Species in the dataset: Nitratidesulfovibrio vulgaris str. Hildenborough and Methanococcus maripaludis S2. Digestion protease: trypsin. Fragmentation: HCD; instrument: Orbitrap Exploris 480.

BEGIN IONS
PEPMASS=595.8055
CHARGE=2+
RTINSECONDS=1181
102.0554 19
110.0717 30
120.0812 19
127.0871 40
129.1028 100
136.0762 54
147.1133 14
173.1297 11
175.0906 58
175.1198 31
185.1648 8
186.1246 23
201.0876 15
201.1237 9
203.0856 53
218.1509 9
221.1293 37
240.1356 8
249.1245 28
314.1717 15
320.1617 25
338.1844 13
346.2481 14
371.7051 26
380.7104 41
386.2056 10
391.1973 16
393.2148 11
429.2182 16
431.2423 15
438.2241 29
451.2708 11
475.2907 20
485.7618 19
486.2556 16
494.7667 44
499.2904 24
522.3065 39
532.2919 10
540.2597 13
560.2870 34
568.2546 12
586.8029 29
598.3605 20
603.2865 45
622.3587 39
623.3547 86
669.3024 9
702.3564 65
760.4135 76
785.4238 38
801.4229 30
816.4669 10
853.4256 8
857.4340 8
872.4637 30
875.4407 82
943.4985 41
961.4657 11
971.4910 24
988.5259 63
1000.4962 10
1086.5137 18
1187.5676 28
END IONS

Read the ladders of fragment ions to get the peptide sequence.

The precursor is at m/z 595.8055, its charge is 2+, and its neutral mass is 1189.596 Da.

y ions read from the C-terminal end; the starting point is water plus a proton (19.018):
y1 175.1198: +156.1020 = R
y2 338.1844: +163.0646 = Y
y3 451.2708: +113.0864 = L/I
y4 522.3065: +71.0357 = A
y5 623.3547: +101.0482 = T
y6 760.4135: +137.0588 = H
y7 875.4407: +115.0272 = D
y8 988.5259: +113.0852 = L/I
From: last y ion; to: whole peptide (MH+); difference: 202.08 = possibly A + M, or C + V, or D + S, or T + T

From a start of one proton (1.007), the b ions read from the N-terminal end:
b2 203.0856: +202.0783 = possibly A + M, or C + V, or D + S, or T + T
b? 568.2546: +365.1690 = unidentified residues
b? 669.3024: +101.0478 = T
b? 853.4256: +184.1232 = possibly A + L/I
From the last b ion to the whole peptide (MH+, less water): 319.17 = possibly R + Y

Partial sequence: <202.0783>LDHTALYR. I and L are not distinguished.

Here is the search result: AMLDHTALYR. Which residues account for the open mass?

AM accounts for the 202.0783 gap (calc. 202.078).
Calculated mass 1189.591 Da; observed 1189.596 Da.

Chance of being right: 99%
Interpreted peaks: 110.0717 immonium H, 136.0762 immonium Y, 175.0906 a2, 175.1198 y1, 203.0856 b2, 338.1844 y2, 371.7051 y6-H2O(2+), 380.7104 y6(2+), 429.2182 y7-H2O(2+), 438.2241 y7(2+), 451.2708 y3, 485.7618 y8-H2O(2+), 486.2556 y8-NH3(2+), 494.7667 y8(2+), 522.3065 y4, 540.2597 a5, 560.2870 y9(2+), 568.2546 b5, 586.8029 p-H2O(2+), 623.3547 y5, 669.3024 b6, 760.4135 y6, 853.4256 b8, 857.4340 y7-H2O, 875.4407 y7, 971.4910 y8-NH3, 988.5259 y8
Looks chimeric with: GKAEIVTDGEYFEKAK/3 at m/z 595.64, with 147.1133 y1, 186.1246 b2, 218.1509 y2, 346.2481 y3, 386.2056 b4, 475.2907 y4, 499.2904 b5, 598.3605 b6, 622.3587 y5, 785.4238 y6, 1000.4962 b10, 1086.5137 y9, 1187.5676 y10